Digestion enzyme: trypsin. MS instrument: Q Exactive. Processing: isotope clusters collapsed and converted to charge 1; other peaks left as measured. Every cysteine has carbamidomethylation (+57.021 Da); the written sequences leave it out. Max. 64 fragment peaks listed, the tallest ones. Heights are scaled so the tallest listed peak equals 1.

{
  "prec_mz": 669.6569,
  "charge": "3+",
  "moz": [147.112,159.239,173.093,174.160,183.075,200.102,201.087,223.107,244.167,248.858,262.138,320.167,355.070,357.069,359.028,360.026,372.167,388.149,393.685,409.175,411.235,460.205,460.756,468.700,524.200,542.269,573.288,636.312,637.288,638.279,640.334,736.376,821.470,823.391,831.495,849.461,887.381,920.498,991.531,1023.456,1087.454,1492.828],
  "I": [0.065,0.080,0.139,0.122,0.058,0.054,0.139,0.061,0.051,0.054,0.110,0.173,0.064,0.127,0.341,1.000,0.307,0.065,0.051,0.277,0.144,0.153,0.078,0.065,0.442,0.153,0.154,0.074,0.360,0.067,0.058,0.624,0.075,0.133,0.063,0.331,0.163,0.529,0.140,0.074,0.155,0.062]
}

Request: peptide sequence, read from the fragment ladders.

A neutral mass of 2005.949 Da follows from the precursor at m/z 669.6569 with charge 3+.

The y series is read from the C-terminus and starts from water plus a proton (19.018):
y1 147.112: +128.094 = K
y2 262.138: +115.026 = D
y3 409.175: +147.037 = M(+15.99)
y4 524.200: +115.025 = perhaps D
y5 637.288: +113.088 = L/I
y7 887.381: +250.093 = maybe S + Y; order not shown
y9 1087.454: +200.073 = maybe A + E; order not shown
Final y -> MH+: 919.50 = residues left unassigned

Starting from a proton (1.007), the b series reads from the N-terminus:
b 372.167: +371.160 = residues left unassigned
b 542.269: +170.102 = maybe A + V, or G + L/I; order not shown
b 736.376: +194.107 = perhaps P + P
b 849.461: +113.085 = L/I
b 920.498: +71.037 = A
b 991.531: +71.033 = A

Given the precursor mass, the b ion at 991.531 and the y ion at 887.381 break bonds that are 129.05 apart: E

Together the steps give (371.160 Da)(170.102 Da)(194.107 Da)LAAE(250.093 Da)L(115.025 Da)M(+15.99)DK, with each open stretch written as its mass. L is written for L/I.

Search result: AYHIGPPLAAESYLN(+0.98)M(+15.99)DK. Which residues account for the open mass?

Gap 371.160 -> AYH (371.159)
Gap 170.102 -> IG (170.106)
Gap 194.107 -> PP (194.106)
Gap 250.093 -> SY (250.095)
Gap 115.025 -> N(+0.98) (115.027)
Calculated mass 2005.946 Da; observed 2005.949 Da.

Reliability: 99%
Fragment assignments: y1 (147.112), internal AE-CO (173.093), internal AE-H2O (183.075), internal AE (201.087), y2 (262.138), b6++ (320.167), b3 (372.167), y3 (409.175), y4-CH4SO (460.205), b9++ (460.756), y4 (524.200), b5 (542.269), y5-CH4SO (573.288), y5 (637.288), b7 (736.376), a8 (821.470), b8 (849.461), y7 (887.381), b9 (920.498), b10 (991.531), y9-CH4SO (1023.456), y9 (1087.454)